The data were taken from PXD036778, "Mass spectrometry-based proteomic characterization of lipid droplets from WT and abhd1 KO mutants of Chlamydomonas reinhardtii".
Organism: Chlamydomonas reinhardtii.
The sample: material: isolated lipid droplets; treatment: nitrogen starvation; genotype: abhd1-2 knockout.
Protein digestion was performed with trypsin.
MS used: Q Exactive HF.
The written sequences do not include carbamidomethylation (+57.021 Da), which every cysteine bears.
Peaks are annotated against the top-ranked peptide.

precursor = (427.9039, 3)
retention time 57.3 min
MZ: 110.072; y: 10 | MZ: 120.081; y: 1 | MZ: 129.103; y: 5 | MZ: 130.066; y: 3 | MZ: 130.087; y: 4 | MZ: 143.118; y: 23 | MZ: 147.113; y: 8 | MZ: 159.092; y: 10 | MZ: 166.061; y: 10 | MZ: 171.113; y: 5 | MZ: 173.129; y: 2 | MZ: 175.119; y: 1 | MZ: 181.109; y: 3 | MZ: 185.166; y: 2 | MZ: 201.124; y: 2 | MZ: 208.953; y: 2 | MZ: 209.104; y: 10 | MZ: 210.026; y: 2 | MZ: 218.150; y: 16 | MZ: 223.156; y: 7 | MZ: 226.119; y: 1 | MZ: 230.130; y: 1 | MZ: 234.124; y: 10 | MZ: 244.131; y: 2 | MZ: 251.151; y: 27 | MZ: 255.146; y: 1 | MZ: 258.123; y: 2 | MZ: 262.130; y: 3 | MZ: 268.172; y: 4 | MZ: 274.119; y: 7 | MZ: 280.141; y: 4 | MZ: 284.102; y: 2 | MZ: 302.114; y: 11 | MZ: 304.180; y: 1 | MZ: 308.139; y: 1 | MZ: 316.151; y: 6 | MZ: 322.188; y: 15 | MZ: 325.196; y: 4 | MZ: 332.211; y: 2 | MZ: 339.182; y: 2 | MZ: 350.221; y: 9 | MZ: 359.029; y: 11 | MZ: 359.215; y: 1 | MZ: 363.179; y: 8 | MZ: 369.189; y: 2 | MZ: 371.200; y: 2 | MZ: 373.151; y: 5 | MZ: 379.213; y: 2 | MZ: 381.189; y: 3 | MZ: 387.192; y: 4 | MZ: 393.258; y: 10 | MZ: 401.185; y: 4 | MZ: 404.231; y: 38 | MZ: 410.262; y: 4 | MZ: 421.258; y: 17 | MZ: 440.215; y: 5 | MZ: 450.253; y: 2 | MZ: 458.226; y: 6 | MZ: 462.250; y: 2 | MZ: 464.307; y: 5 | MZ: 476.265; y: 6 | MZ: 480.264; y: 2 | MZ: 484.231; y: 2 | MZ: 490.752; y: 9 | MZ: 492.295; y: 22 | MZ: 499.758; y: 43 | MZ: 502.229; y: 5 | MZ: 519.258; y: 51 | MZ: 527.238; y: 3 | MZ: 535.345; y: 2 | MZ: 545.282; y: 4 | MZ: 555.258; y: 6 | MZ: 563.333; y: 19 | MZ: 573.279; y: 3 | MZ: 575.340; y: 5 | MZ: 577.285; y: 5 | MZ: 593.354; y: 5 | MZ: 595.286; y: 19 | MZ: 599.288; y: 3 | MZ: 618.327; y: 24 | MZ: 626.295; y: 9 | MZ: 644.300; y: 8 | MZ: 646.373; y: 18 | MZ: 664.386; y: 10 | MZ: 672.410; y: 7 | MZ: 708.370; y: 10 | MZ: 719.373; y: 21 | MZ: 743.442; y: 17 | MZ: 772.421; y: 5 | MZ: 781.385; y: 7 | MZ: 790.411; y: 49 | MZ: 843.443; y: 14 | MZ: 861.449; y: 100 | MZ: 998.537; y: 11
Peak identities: y1 = 147.113, y2 = 218.150, y3 = 404.231, y4 = 519.258, y5 = 618.327, y6 = 719.373, y7 = 790.411, y8 = 861.449, y9++ = 499.758, y10+++ = 371.200, b2 = 171.113, b4 = 421.258, b5 = 492.295, b6 = 563.333, b7 = 664.386, y1-H2O = 129.103, y1-NH3 = 130.087, y2-NH3 = 201.124, y4-NH3 = 502.229, y8-H2O = 843.443, y9-H2O++ = 490.752, b7-H2O = 646.373, a2 = 143.118, internal HA-CO = 181.109, internal HA = 209.104, internal IH-CO = 223.156, internal AAT-H2O = 226.119, internal WA-CO = 230.130, internal AAT = 244.131, internal IH = 251.151, internal WA = 258.123, internal DW-CO = 274.119, internal HAA = 280.141, internal DW = 302.114, internal TVD = 316.151, internal IHA = 322.188, internal VIH = 350.221, internal DWA = 373.151, internal HAAT = 381.189, internal ATVD = 387.192, internal VDW = 401.185, H immonium = 110.072, W immonium = 159.092
Call: AVIHAATVDWAK
Reliability: 99%
Modifications: none | Theoretical neutral mass: 1280.6877 Da | Error: +1.7 ppm | Share of listed intensity explained: 72% | Bond coverage: 10 of 11 | From protein: Uncharacterized protein (CHLRE_16g685400v5, A8ISA5) | Protein positions: 233-244 | Protein's organism: Chlamydomonas reinhardtii